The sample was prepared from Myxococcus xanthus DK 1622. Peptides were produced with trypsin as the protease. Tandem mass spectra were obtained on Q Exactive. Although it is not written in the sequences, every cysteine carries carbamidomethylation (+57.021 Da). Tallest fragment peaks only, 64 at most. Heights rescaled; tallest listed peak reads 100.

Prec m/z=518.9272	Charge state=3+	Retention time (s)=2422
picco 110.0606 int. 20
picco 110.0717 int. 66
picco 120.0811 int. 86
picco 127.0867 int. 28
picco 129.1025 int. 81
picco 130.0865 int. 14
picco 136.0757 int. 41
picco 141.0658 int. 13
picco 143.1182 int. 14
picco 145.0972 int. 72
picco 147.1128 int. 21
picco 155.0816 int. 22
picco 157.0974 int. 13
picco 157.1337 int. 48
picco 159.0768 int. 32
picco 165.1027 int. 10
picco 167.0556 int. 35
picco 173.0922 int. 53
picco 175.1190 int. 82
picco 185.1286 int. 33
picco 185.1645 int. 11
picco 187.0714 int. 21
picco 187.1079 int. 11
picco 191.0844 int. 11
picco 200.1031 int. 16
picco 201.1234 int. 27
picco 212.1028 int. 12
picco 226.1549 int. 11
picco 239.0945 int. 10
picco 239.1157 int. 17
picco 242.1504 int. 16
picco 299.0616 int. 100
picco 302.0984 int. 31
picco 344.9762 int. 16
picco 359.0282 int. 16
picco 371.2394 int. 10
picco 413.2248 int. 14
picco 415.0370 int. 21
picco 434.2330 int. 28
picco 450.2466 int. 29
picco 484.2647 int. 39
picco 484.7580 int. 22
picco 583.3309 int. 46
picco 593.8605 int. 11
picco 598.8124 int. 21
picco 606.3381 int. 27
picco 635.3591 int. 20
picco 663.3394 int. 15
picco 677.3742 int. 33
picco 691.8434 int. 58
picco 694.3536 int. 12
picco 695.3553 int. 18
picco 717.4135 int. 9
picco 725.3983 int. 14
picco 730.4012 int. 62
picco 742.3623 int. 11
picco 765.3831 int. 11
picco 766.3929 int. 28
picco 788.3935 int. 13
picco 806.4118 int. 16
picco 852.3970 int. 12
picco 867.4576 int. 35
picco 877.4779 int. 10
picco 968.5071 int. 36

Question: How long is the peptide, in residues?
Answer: Residues: 14.

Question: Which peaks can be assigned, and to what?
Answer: imm(F) at 120.08, y1 at 175.12, a2 at 145.10, imm(H) at 110.07, y6 at 730.40, y12++ at 691.84, b2 at 173.09, y5 at 583.33, y4 at 484.26, y8 at 968.51, y7 at 867.46, internal TG at 159.08, internal GED at 302.10, y7++ at 434.23, b2-H2O at 155.08, y8++ at 484.76, internal GE at 187.07, y10++ at 598.81, internal TH at 239.12, y11++ at 663.34, y3 at 413.22, internal TG-H2O at 141.07, b3-H2O at 212.10, y13++ at 742.36

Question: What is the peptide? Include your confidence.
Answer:
1. ATGEDITHFVATHR (firm)

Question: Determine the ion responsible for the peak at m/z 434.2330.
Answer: Assignment for m/z 434.2330: y7++, i.e. the last 7 residues (HFVATHR), charge 2+.

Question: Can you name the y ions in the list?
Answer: y1, y3, y4, y5, y6, y7, y8, y10, y11, y12 and y13.

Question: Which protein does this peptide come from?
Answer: histidine kinase (MXAN_6855, Q1CXA1), residues 418 to 431.

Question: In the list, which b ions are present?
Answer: b2.